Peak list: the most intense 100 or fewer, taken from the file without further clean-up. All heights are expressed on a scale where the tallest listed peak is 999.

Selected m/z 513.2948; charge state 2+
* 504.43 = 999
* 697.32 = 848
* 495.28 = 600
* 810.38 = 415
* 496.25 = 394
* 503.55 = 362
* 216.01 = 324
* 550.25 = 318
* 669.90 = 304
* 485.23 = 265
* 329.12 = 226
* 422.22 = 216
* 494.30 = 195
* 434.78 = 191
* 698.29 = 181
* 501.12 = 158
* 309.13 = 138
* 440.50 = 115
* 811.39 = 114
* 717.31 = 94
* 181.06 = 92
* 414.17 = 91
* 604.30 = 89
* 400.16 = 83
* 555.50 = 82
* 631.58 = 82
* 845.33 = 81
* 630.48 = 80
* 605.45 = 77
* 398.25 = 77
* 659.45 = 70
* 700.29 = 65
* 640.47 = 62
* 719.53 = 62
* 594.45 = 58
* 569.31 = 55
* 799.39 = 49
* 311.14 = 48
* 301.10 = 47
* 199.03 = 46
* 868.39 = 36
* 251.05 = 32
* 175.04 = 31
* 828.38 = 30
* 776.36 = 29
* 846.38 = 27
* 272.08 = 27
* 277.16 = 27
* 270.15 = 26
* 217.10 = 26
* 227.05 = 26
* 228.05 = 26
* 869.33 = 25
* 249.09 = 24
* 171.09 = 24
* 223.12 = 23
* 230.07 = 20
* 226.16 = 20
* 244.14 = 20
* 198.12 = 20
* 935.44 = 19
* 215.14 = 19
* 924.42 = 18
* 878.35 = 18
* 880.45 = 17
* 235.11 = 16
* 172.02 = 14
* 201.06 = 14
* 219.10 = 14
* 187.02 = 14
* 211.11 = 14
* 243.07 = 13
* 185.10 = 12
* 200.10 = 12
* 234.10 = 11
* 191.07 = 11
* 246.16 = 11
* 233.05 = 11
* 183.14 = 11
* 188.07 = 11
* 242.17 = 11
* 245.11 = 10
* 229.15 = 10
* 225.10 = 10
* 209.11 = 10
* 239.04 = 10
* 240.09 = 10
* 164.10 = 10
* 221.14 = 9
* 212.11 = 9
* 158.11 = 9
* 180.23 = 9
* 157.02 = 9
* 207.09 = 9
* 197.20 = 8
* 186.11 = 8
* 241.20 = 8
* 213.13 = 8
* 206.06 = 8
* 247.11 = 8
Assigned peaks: prec-H2O^2+ 504.43, y5 697.32, y6 810.38, b2 216.01, y4 550.25, b3 329.12, y3 422.22, y5 iso1 698.29, y2 309.13, y6 iso1 811.39, b6 717.31, y1 181.06, b5 604.30, b7 845.33, b6-NH3 700.29, b3-H2O 311.14, a3 301.10, b2-NH3 199.03, b7-NH3 828.38, b7 iso1 846.38
Proposed sequence: TNIFQIQR[+6.0201]
Conf.: 0.99
Other contenders: none close
PTMs: a heavy SILAC label on R8
Theoretical neutral mass: 1024.5761 Da
Error: -1.0 ppm
Explained intensity: 50%
Bond coverage: 6 of 7
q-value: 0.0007
Stretches of unproven order: T1-N2

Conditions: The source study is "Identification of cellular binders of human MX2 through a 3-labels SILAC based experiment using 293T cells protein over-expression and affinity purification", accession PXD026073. The origin of the sample is Homo sapiens. Conditions of this sample: strain: 293T; material: cell lysate; extract: streptavidin affinity purification. Enzymatic digestion was performed using trypsin. Source instrument: LTQ Orbitrap Velos. The fragment scans are low resolution (about ±0.5 m/z).